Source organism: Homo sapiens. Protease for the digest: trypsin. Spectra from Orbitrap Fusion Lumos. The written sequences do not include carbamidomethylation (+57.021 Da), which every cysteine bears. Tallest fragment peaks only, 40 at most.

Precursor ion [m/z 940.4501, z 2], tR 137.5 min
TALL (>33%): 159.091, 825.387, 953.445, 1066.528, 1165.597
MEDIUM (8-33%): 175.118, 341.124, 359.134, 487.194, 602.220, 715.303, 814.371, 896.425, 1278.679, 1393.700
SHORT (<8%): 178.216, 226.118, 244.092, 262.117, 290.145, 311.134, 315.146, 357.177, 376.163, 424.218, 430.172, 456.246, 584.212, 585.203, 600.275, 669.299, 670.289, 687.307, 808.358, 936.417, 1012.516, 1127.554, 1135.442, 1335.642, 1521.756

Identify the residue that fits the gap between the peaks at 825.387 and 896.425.
The spacing of 71.038 matches alanine (A), whose residue mass is 71.037.

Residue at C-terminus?
Arginine, R.

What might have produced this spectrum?
DGWQDIVIGAPQYFDR (0.99)

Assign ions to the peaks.
- 953.45: y8+
- 1066.53: y9+
- 1165.60: y10+
- 825.39: y6+
- 159.09: imm. W
- 175.12: y1+
- 602.22: b5+
- 1393.70: y12+
- 896.43: y7+
- 359.13: b3+
- 715.30: b6+
- 1278.68: y11+
- 487.19: b4+
- 814.37: b7+
- 341.12: b3-H2O+
- 600.28: y4+
- 808.36: y6-NH3+
- 244.09: internal QD
- 1521.76: y13+
- 584.21: b5-H2O+
- 430.17: internal WQD
- 226.12: internal PQ
- 315.15: internal WQ
- 687.31: a6+
- 357.18: internal QDI
- 456.25: internal QDIV
- 936.42: y8-NH3+
- 290.15: y2+

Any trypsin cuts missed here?
None were missed.

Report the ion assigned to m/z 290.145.
m/z 290.145 is assigned as y2+, that is, the last 2 residues (DR), charge 1+.

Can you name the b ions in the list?
b3, b4, b5, b6 and b7.

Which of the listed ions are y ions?
y1, y2, y4, y6, y7, y8, y9, y10, y11, y12 and y13.